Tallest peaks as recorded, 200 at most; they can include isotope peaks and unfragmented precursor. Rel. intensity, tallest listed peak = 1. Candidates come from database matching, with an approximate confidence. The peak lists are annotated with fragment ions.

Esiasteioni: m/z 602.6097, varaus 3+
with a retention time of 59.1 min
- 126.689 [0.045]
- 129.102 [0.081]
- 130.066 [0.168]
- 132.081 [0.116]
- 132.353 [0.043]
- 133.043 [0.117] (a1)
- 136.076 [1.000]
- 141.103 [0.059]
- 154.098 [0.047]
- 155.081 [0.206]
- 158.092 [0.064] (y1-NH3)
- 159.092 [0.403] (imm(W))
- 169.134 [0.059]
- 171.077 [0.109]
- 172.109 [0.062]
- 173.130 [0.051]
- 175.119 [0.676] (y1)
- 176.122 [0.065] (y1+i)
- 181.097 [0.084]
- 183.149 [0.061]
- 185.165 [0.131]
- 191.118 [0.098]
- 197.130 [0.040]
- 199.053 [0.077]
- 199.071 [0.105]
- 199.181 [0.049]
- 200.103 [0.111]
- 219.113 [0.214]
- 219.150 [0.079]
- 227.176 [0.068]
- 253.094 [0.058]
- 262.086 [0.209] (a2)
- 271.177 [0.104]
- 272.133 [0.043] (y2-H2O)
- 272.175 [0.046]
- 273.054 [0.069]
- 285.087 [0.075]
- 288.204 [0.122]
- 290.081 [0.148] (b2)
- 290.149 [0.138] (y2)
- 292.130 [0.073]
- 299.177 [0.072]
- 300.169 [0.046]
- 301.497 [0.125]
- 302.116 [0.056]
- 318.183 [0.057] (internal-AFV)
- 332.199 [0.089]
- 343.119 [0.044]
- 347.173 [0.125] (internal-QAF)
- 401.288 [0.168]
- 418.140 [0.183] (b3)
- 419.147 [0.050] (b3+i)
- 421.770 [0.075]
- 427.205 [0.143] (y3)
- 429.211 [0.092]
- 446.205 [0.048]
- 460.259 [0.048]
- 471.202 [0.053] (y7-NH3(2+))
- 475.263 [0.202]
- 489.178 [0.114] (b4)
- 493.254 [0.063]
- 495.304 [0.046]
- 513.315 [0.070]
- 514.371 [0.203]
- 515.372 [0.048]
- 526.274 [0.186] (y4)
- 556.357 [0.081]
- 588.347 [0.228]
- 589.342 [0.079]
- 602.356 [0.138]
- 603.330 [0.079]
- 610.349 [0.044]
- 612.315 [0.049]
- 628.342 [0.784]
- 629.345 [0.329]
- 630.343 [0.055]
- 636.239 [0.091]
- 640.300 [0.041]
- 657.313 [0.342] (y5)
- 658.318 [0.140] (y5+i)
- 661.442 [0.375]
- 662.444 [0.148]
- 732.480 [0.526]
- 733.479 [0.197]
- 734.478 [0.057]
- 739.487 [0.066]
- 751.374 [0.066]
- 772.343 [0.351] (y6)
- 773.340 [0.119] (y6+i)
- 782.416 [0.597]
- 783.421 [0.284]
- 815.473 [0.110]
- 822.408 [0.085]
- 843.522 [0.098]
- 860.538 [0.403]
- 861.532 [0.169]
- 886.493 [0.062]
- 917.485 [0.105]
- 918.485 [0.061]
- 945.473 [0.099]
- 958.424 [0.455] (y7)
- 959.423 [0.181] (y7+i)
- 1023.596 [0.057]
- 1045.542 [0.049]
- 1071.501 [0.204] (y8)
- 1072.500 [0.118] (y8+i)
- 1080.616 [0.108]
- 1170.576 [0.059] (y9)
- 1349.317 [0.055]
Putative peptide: C(+57.02)EQAFVLWDMVHDR
Conf.: firm
PTMs: carbamidomethylation on C1
Molecular formula: C79H116N22O23S2
Calculated mass: 1804.8025 Da
Precursor error: +2.6 ppm
Explained intensity: 30%
Cleavages seen: 12 of 13
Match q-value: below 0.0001
Observed mass: 1804.807 Da
Residues whose order the peaks leave open: C1-E2

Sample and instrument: The sample under study is from Streptomyces peucetius subsp. caesius. Digested with trypsin. MS2 spectra: HCD, acquired on Q Exactive HF.